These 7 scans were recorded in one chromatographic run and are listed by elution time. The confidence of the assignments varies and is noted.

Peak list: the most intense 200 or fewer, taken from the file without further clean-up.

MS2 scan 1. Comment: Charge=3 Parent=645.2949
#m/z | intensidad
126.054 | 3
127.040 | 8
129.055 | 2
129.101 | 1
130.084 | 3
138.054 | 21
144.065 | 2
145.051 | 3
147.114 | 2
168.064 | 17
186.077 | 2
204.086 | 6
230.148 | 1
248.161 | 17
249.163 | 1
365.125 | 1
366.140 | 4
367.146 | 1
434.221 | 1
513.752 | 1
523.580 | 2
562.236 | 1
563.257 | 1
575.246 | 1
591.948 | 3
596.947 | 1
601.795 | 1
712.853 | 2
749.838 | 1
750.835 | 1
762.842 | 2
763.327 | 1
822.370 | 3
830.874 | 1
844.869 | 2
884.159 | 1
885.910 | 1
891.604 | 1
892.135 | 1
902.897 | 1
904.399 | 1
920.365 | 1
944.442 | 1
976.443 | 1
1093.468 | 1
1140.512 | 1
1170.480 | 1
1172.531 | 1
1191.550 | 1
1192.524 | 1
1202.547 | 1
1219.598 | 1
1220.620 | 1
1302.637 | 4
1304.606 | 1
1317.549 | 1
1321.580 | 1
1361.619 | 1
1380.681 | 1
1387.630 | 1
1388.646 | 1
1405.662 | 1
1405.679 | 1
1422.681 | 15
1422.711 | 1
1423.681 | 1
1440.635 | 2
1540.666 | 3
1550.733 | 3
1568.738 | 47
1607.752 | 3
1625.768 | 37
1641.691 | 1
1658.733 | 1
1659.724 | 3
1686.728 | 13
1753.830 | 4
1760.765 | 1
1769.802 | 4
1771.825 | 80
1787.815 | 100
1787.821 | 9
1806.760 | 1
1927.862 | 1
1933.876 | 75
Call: no reliable match

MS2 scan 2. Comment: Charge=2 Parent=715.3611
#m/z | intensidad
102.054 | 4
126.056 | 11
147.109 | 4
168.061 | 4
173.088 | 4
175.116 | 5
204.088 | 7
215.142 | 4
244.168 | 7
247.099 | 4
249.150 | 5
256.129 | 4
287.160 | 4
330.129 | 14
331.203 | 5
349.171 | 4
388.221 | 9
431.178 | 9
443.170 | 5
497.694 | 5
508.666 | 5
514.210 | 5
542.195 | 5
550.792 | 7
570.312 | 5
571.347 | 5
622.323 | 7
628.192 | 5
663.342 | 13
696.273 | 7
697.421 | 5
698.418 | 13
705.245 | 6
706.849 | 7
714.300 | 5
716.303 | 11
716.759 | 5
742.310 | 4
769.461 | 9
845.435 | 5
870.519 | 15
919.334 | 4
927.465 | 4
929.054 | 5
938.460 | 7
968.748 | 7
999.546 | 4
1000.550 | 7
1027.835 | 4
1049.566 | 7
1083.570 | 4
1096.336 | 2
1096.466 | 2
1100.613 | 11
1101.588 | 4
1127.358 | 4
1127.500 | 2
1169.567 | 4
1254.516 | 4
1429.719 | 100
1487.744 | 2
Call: (ac)-SAETETAKPAASPK
Estimated probability: 0.90
Alternative assignments: nothing close
Theoretical neutral mass: 1428.7096 Da
Fragment assignments:
- y2+ +PK, 244.168
- y3+ +S, 331.203
- y7+, 698.418
- y8+ +A, 769.461
- y9+ +T, 870.519
- y10+ +E, 999.546
- y11+ +T, 1100.613
- y11++, 550.792
- b3+ +(ac)-SAE, 330.129
- b4+ +T, 431.178
- y11-NH3+, 1083.570
- a1+, 102.054
- precursor-NH3++, 706.849
- precursor+, 1429.719
- ASP internal, 256.129

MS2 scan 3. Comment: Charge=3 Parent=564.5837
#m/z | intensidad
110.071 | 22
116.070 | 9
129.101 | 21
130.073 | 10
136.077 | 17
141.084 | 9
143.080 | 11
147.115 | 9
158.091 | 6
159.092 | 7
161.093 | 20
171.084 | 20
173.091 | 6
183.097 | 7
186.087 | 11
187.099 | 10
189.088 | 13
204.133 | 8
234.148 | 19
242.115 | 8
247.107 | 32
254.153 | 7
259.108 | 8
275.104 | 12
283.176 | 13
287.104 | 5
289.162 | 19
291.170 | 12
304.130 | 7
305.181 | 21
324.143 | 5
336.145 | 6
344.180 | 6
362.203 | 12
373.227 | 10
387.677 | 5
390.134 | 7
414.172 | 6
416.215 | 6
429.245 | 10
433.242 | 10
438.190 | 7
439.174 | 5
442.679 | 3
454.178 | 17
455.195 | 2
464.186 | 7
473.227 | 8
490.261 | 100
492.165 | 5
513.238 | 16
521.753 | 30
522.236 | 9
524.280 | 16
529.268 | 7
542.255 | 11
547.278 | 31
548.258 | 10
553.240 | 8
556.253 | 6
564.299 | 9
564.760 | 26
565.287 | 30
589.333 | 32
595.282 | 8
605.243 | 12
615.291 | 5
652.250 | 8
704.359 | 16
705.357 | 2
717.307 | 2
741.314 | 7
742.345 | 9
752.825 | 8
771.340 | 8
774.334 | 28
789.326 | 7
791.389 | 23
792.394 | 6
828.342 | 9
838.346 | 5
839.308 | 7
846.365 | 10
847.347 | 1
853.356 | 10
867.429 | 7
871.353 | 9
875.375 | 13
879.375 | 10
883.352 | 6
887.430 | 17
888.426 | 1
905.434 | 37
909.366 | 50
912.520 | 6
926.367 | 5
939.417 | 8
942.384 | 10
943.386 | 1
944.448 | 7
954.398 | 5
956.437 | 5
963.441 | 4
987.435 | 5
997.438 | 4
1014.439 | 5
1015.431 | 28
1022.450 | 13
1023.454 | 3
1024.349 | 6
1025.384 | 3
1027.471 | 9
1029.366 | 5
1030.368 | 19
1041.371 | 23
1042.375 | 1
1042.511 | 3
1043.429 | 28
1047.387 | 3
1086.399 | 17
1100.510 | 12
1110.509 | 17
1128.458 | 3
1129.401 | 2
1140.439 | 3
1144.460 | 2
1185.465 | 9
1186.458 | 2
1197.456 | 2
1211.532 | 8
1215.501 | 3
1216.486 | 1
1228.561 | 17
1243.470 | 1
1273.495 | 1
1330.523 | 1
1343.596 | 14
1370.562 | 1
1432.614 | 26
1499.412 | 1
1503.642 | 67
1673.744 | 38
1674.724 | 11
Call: unassigned

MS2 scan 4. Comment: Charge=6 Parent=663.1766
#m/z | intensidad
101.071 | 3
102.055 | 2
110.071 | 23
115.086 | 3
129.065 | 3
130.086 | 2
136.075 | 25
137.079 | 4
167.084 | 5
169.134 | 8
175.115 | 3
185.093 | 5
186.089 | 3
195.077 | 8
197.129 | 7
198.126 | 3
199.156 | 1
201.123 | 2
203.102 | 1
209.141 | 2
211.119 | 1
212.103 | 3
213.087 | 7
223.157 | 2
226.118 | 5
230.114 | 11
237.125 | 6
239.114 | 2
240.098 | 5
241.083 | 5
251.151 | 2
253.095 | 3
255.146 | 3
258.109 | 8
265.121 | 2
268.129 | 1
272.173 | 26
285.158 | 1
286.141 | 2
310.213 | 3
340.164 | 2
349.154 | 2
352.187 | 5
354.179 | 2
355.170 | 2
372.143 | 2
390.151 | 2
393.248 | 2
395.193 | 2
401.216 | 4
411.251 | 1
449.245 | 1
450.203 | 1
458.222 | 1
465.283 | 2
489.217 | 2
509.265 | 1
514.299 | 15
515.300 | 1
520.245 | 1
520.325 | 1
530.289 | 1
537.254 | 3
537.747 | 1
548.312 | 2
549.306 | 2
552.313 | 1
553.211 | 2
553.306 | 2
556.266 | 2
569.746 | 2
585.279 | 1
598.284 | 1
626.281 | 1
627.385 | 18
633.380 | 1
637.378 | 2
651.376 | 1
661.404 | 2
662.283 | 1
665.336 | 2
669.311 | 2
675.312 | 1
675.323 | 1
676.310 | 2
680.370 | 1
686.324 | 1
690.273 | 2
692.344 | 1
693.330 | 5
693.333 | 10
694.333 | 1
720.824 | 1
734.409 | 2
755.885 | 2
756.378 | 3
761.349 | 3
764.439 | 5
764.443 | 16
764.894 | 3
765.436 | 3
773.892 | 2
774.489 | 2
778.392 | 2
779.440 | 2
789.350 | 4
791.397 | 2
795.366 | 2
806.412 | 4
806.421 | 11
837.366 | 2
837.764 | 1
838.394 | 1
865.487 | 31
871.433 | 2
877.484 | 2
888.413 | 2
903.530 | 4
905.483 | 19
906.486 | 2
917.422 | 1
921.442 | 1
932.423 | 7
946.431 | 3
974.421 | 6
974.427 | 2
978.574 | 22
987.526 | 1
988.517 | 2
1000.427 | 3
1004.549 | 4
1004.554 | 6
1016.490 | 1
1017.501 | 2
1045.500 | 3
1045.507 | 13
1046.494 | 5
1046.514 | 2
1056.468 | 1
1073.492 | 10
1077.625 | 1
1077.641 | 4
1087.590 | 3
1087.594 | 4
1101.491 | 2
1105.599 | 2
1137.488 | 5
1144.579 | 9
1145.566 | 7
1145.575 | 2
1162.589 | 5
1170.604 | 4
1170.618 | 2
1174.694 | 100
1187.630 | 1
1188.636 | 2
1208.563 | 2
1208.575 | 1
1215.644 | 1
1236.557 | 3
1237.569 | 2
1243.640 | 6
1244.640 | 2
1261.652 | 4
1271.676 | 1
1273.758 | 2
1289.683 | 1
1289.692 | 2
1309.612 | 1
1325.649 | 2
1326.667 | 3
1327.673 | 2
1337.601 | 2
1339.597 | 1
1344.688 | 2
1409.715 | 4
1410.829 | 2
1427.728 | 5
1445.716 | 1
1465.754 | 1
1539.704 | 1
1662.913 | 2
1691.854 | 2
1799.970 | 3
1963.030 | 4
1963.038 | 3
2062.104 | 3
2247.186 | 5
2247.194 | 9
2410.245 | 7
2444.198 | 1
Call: QEPQQTTHLVVTTTYGQVYHHDHVPVITHLLEPR
Estimated probability: 0.99
Alternative assignments: nothing close
Theoretical neutral mass: 3973.0235 Da
Taxon: Ornithodoros moubata
Fragment assignments:
- y2+ +PR, 272.173
- y3+ +E, 401.216
- y4+ +L, 514.299
- y5+ +L, 627.385
- y6+ +H, 764.443
- y7+ +T, 865.487
- y8+ +I, 978.574
- y9+ +V, 1077.641
- y10+ +P, 1174.694
- y11+ +V, 1273.758
- y12+ +H, 1410.829
- y14+ +HD, 1662.913
- y15+ +H, 1799.970
- y16+ +Y, 1963.030
- y17+ +V, 2062.104
- y19+ +GQ, 2247.186
- y20+ +Y, 2410.245
- y21+++ +T, 837.764
- b2+ +QE, 258.109
- b10+, 1162.589
- b11+ +V, 1261.652
- y2-NH3+, 255.146
- b2-H2O+, 240.098
- b2-NH3+, 241.083
- b7-H2O+, 795.366
- b8-H2O+, 932.423
- b9-H2O+, 1045.507
- b9-NH3+, 1046.494
- b10-H2O+, 1144.579
- b10-NH3+, 1145.566
- b11-H2O+, 1243.640
- b12-H2O+, 1344.688
- b14-H2O++, 773.892
- a1+, 101.071
- a2+, 230.114
- VP-CO internal, 169.134
- TT-H2O internal, 185.093
- GQ internal, 186.089
- VP internal, 197.129
- PQ-CO internal, 198.126
- VT internal, 201.123
- TT internal, 203.102
- TH-CO internal, 211.119
- HL-CO internal, 223.157
- PQ internal, 226.118
- TY-CO internal, 237.125
- TH internal, 239.114
- HL internal, 251.151
- HD internal, 253.095
- TY internal, 265.121
- GQV internal, 285.158
- PVI internal, 310.213
- TTH internal, 340.164
- YGQ internal, 349.154
- PQQ internal, 354.179
- HHD internal, 390.151
- ITHL internal, 465.283
- VYHH internal, 537.254
- PVITHL internal, 661.404
- PQQTTH internal, 693.333
- Imm-E, 102.055
- Imm-H, 110.071
- Imm-Y, 136.075
- Imm-Y 13C, 137.079
- y4+ 13C, 515.300
- PQQTTH internal 13C, 694.333
- b9-H2O+ 13C, 1046.514
- b10-H2O+ 13C, 1145.575
- b11-H2O+ 13C, 1244.640

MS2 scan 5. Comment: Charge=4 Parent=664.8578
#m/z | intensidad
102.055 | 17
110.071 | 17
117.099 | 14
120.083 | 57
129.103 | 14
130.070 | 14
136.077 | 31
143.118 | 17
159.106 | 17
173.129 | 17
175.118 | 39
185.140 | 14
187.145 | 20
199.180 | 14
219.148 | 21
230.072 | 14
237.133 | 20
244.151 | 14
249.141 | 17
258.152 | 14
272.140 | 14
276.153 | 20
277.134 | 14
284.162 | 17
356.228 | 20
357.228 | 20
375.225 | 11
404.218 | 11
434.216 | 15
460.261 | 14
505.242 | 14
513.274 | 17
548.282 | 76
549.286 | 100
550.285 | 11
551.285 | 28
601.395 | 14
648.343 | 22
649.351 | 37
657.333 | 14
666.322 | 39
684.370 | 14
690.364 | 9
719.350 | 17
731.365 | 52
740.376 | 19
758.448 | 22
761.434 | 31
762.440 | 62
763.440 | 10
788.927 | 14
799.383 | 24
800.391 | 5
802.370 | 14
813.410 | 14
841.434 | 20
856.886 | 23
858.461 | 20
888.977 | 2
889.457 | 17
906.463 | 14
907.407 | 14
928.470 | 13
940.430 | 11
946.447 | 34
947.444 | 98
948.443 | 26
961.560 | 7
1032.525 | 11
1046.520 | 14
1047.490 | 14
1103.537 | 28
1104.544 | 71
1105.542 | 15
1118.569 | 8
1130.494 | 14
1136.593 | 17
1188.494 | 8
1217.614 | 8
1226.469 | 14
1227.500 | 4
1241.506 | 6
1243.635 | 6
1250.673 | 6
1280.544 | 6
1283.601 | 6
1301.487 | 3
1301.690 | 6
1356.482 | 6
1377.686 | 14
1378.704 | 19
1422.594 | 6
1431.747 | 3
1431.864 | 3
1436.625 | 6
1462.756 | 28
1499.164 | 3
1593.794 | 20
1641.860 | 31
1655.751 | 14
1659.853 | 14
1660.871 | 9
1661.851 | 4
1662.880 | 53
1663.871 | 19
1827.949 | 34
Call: none found

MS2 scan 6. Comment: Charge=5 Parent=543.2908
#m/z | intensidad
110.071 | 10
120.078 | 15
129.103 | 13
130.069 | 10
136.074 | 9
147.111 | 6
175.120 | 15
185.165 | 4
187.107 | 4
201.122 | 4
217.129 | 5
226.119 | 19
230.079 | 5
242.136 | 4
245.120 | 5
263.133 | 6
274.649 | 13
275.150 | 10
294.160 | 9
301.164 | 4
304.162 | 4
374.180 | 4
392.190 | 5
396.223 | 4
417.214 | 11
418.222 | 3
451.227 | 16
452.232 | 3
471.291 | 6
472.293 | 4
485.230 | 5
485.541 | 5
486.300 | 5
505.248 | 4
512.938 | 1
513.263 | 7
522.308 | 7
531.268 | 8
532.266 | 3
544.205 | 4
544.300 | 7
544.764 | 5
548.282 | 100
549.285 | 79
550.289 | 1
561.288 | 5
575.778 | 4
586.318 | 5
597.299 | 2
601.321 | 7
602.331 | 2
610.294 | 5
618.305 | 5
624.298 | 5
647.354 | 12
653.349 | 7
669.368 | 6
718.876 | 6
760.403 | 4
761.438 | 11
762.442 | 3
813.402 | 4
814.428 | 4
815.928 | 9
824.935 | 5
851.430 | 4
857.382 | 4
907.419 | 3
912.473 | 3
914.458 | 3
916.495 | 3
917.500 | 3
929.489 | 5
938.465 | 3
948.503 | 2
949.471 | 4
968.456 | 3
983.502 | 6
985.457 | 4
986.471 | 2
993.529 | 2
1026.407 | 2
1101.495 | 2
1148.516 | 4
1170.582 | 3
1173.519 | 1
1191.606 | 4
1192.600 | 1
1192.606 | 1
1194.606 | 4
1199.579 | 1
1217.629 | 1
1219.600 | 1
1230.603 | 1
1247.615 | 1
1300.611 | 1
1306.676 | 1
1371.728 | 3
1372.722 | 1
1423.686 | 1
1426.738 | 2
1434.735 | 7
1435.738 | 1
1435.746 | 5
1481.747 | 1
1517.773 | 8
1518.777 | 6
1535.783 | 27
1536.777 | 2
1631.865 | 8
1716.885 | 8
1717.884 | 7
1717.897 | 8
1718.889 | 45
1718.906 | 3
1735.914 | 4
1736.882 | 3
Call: unassigned

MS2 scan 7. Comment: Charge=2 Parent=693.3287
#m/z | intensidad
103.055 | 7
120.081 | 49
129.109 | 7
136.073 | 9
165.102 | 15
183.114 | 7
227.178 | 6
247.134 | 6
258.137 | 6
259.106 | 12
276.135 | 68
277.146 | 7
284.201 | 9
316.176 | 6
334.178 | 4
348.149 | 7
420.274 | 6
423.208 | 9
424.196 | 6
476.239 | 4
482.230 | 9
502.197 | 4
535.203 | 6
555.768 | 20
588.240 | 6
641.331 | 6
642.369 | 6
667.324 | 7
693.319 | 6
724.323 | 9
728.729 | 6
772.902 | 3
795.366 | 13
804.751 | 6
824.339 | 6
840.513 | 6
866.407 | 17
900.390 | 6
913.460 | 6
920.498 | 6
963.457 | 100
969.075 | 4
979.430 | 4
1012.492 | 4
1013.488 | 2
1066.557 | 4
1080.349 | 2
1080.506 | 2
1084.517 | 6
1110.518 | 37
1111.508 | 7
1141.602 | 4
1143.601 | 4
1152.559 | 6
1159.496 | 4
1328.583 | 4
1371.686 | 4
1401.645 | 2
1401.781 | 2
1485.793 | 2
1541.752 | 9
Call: unknown

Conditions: Source species: Ornithodoros moubata. Sample details: material: saliva; time: adult. The sample was digested using trypsin. Measured on TripleTOF 6600.